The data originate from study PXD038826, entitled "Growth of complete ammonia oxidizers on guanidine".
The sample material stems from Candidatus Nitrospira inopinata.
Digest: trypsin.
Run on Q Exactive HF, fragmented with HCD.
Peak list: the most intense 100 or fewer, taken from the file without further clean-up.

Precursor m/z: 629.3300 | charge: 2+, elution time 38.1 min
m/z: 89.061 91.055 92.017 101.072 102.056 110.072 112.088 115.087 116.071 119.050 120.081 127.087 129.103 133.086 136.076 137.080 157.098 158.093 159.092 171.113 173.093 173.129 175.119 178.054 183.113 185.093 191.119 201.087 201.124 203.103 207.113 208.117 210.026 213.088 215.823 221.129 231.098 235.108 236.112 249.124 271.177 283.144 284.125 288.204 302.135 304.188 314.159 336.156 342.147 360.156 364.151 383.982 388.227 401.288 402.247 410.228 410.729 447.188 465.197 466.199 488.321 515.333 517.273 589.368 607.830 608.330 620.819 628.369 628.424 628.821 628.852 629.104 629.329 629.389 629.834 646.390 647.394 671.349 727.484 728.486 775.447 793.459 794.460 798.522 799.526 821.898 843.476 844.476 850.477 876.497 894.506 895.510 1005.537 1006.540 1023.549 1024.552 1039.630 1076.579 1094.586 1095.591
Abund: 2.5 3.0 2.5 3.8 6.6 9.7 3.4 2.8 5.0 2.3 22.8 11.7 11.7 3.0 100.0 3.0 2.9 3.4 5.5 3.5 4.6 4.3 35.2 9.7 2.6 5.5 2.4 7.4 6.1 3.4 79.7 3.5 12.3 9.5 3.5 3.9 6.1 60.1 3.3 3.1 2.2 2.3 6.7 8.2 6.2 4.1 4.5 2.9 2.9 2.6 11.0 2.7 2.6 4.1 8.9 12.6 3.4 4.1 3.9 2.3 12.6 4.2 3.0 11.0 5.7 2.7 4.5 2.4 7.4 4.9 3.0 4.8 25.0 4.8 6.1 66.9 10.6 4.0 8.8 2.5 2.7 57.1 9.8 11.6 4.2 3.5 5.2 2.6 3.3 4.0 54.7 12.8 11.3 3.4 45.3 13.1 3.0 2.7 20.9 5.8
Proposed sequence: YAETFGTSILR
Conf.: secure
Mods: none
Formula: C57H88N14O18
Theoretical neutral mass: 1256.6401 Da
Precursor error: +4.2 ppm
Intensity explained: 77%
Backbone bonds with an ion: 10 of 10
Protein: Multifunctional NAD(FAD)-dependent oxidoreductase/hodanese domain-/SirA-like redox domain/Peroxiredoxin domain-containing protein (NITINOP_0623, A0A0S4KR04)
Position in protein: 329-339
Measured neutral mass: 1256.645 Da
Residues whose order the peaks leave open: none
Fragment assignments:
ion	m/z
Imm-E	102.056
Imm-R-NH3	112.088
Imm-F	120.081
Imm-Y	136.076
Imm-Y M+1	137.080
y1-NH3	158.093
int AE-CO	173.093
int SI-CO	173.129
y1	175.119
int SI-H2O	183.113
int AE	201.087
int SI	201.124
int ET-CO	203.103
a2	207.113
a2 M+1	208.117
int ET-H2O	213.088
int TF-CO	221.129
int ET	231.098
b2	235.108
b2 M+1	236.112
int TF	249.124
y2-NH3	271.177
int AET-H2O	284.125
y2	288.204
int AET	302.135
a3	336.156
b3	364.151
y7-H2O++	388.227
y3	401.288
b4-H2O	447.188
b4	465.197
b4 M+1	466.199
y4	488.321
y5	589.368
p-NH3++	620.819
p++	629.329
p++ M+1	629.834
y6	646.390
y6 M+1	647.394
y7-H2O	775.447
y7	793.459
y7 M+1	794.460
y8-H2O	876.497
y8	894.506
y8 M+1	895.510
y9-H2O	1005.537
y9-H2O M+1	1006.540
y9	1023.549
y9 M+1	1024.552
y10-H2O	1076.579
y10	1094.586
y10 M+1	1095.591